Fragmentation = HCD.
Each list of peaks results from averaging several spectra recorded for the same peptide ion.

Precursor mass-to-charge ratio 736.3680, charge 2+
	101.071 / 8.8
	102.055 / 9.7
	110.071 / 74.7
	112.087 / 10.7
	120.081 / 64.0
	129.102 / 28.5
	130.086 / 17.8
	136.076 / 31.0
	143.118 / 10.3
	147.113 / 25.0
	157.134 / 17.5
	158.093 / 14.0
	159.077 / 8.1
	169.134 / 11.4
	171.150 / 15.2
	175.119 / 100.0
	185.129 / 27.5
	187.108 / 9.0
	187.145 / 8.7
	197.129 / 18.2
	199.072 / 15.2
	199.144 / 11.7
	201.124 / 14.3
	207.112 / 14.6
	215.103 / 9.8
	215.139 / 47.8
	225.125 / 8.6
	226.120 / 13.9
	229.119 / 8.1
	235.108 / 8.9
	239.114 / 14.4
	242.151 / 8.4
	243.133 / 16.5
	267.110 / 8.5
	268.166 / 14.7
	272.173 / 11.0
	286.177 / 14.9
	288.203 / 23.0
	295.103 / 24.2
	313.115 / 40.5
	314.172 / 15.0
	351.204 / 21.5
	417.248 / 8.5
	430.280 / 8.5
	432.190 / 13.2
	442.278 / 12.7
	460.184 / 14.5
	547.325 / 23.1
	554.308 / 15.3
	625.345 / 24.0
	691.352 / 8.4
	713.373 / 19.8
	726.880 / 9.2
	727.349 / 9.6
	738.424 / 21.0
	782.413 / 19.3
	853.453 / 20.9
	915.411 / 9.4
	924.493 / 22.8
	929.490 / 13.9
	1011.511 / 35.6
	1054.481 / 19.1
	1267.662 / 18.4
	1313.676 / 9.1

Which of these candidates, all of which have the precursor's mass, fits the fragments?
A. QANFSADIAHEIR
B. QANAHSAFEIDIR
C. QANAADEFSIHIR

Candidate A: QANFSADIAHEIR. Series b and y, matched ions: 9 for A, 2 for B and 2 for C.

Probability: 0.99
Labelled peaks:
  101.071 a1
  102.055 Imm-E
  110.071 Imm-H
  112.087 Imm-R-NH3
  120.081 Imm-F
  158.093 y1-NH3
  175.119 y1
  288.203 y2
  417.248 y3
  554.308 y4
  625.345 y5
  727.349 p-H2O(2+)
  738.424 y6
  853.453 y7
  924.493 y8
  1011.511 y9